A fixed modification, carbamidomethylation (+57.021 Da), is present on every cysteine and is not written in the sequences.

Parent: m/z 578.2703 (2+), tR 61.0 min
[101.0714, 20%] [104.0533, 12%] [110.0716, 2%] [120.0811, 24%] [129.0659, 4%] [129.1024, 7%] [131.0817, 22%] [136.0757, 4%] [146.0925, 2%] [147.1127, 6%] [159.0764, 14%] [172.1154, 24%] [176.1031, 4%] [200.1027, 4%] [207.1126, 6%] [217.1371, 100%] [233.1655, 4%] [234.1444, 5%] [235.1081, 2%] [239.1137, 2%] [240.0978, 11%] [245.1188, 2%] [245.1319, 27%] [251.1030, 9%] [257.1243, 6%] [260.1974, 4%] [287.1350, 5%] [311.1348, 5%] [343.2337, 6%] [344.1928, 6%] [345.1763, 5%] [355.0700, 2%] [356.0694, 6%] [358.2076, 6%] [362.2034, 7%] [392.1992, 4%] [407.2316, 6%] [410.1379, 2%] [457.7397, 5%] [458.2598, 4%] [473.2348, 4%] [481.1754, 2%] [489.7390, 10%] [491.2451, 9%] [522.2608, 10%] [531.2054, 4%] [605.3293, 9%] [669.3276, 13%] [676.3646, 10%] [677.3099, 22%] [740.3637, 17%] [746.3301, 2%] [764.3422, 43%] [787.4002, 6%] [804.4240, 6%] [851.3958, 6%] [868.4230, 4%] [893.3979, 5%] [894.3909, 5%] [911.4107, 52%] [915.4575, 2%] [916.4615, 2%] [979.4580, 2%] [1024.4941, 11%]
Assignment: MLFSGEEQSK (confidence 99%)
Calculated monoisotopic mass: 1154.5278 Da
Explained intensity: 59%
Cleavages seen: 8 of 9
Neutral mass: 1154.526 Da
Order taken from the database: G5-E6
Interpreted peaks: 147.1127 y1 | 234.1444 y2 | 362.2034 y3 | 491.2451 y4 | 677.3099 y6 | 764.3422 y7 | 911.4107 y8 | 1024.4941 y9 | 245.1319 b2 | 392.1992 b3 | 129.1024 y1-H2O | 344.1928 y3-H2O | 345.1763 y3-NH3 | 473.2348 y4-H2O | 746.3301 y7-H2O | 893.3979 y8-H2O | 894.3909 y8-NH3 | 217.1371 a2 | 207.1126 internal FS-CO | 235.1081 internal FS | 101.0714 imm. Q | 104.0533 imm. M | 120.0811 imm. F

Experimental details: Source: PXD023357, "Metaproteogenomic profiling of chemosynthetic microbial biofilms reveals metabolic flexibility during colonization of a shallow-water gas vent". Experimental condition: organism: microbial mat metagenome (Epsilon- and Gammaproteobacteria); material: filamentous microbial biofilm; setting: shallow-water marine gas vent, about 3 m depth; extract: total protein, Laemmli buffer and urea, in-gel trypsin digest; method: label-free nanoLC-MS/MS, C18, Q Exactive HF, data-dependent acquisition. The digesting enzyme was trypsin.